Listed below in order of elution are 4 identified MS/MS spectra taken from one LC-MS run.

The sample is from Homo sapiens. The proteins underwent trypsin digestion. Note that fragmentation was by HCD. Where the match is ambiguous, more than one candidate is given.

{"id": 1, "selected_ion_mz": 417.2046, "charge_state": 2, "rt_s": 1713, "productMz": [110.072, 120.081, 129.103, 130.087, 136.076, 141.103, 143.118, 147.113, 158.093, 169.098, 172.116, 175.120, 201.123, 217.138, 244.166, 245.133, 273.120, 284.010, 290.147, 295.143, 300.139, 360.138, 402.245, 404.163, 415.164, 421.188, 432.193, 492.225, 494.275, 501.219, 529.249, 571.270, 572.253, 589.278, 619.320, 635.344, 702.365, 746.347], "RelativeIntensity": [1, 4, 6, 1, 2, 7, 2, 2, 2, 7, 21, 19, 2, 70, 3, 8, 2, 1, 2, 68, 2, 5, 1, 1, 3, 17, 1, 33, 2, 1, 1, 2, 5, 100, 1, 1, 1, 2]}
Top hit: MIPAMDR
How sure: 99%
From protein: Inhibitor of Bruton tyrosine kinase (IBTK, Q9P2D0)
Peak assignments: 175.120 = y1, 290.147 = y2, 421.188 = y3, 492.225 = y4, 589.278 = y5, 295.143 = y5++, 702.365 = y6, 245.133 = b2, 158.093 = y1-NH3, 273.120 = y2-NH3, 404.163 = y3-NH3, 571.270 = y5-H2O, 572.253 = y5-NH3, 217.138 = a2, 141.103 = PA-CO internal, 169.098 = PA internal, 300.139 = PAM internal, 415.164 = PAMD internal

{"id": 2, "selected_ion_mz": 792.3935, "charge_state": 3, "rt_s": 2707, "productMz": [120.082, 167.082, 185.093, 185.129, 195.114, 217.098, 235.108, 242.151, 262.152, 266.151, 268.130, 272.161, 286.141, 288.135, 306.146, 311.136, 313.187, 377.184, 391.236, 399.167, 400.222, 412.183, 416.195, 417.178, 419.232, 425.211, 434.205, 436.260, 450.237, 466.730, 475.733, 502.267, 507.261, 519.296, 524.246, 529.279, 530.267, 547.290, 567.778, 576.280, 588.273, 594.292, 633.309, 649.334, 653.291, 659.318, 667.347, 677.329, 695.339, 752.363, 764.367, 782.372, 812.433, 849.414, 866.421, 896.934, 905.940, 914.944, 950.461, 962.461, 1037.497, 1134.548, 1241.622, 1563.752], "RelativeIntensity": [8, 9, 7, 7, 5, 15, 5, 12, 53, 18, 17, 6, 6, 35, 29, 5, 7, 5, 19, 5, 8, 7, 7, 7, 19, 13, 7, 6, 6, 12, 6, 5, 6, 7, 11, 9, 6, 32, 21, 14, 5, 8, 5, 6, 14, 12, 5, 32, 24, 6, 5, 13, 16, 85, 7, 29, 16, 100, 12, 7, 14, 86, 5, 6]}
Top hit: FSALQPPAPSGSTPSTPVEFDSR
How sure: 99%
From protein: Eukaryotic translation initiation factor 4 gamma 3 (EIF4G3, O43432)
Peak assignments: 262.152 = y2, 377.184 = y3, 524.246 = y4, 653.291 = y5, 752.363 = y6, 849.414 = y7, 425.211 = y7++, 950.461 = y8, 475.733 = y8++, 1037.497 = y9, 1134.548 = y10, 567.778 = y10++, 782.372 = y15++, 866.421 = y17++, 914.944 = y18++, 235.108 = b2, 306.146 = b3, 419.232 = b4, 547.290 = b5, 812.433 = b8, 1241.622 = b13, 466.730 = y8-H2O++, 905.940 = y18-H2O++, 217.098 = b2-H2O, 288.135 = b3-H2O, 529.279 = b5-H2O, 530.267 = b5-NH3, 391.236 = a4, 519.296 = a5, 167.082 = PS-H2O internal, 185.093 = PS internal, 185.129 = AL internal, 195.114 = PP internal, 242.151 = LQ internal, 266.151 = PPA internal, 268.130 = STP-H2O internal, 272.161 = SAL internal, 286.141 = STP internal, 313.187 = ALQ internal, 400.222 = SALQ internal, 436.260 = LQPP internal, 450.237 = PPAPS internal, 507.261 = PPAPSG internal, 588.273 = PVEFD internal, 120.082 = immonium F

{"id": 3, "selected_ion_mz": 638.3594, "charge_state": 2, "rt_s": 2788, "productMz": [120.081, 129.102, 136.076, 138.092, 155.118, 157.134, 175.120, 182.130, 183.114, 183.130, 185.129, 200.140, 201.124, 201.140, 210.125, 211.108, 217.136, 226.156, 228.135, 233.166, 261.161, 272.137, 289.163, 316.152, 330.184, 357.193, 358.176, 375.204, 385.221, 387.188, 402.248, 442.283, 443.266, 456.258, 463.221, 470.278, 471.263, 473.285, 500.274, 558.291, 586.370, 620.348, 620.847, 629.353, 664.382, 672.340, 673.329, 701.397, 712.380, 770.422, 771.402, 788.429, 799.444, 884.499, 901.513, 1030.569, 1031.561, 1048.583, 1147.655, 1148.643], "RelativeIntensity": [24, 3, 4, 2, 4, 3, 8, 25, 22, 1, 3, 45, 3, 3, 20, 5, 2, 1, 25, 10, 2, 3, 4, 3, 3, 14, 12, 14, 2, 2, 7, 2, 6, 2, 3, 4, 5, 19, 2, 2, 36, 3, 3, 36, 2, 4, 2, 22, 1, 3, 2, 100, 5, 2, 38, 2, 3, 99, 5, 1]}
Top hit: QVFISDIALNR
How sure: 99%
From protein: Inhibitor of Bruton tyrosine kinase (IBTK, Q9P2D0)
Peak assignments: 175.120 = y1, 289.163 = y2, 402.248 = y3, 473.285 = y4, 586.370 = y5, 701.397 = y6, 788.429 = y7, 901.513 = y8, 1048.583 = y9, 1147.655 = y10, 228.135 = b2, 375.204 = b3, 272.137 = y2-NH3, 385.221 = y3-NH3, 456.258 = y4-NH3, 770.422 = y7-H2O, 771.402 = y7-NH3, 1030.569 = y9-H2O, 1031.561 = y9-NH3, 210.125 = b2-H2O, 211.108 = b2-NH3, 357.193 = b3-H2O, 358.176 = b3-NH3, 470.278 = b4-H2O, 471.263 = b4-NH3, 558.291 = b5-NH3, 672.340 = b6-H2O, 200.140 = a2, 629.353 = p-H2O++, 157.134 = IA-CO internal, 183.114 = IS-H2O internal, 185.129 = IA internal, 201.124 = IS internal, 233.166 = FI-CO internal, 261.161 = FI internal, 316.152 = ISD internal, 387.188 = SDIA internal, 463.221 = FISD internal, 120.081 = immonium F

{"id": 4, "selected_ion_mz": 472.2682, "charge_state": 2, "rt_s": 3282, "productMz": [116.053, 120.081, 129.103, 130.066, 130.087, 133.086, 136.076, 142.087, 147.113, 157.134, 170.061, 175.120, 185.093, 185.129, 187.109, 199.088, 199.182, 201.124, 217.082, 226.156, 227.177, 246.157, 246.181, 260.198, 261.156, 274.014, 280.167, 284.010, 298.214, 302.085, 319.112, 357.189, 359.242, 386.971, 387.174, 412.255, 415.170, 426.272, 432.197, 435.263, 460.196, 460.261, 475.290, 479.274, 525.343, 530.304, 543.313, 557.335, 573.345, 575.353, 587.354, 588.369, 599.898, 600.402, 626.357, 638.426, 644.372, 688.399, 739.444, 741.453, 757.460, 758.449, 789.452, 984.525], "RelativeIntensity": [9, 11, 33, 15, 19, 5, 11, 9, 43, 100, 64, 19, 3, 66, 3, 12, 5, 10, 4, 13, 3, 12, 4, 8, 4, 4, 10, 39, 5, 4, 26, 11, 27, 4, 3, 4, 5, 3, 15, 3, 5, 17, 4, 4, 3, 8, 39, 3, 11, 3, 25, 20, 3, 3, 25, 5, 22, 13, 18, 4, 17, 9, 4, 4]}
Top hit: WLGN(deam)LLAR
How sure: 90%
From protein: Pre-mRNA-processing-splicing factor 8 (PRPF8, Q6P2Q9)
Peak assignments: 175.120 = y1, 246.157 = y2, 359.242 = y3, 587.354 = y5, 644.372 = y6, 757.460 = y7, 357.189 = b3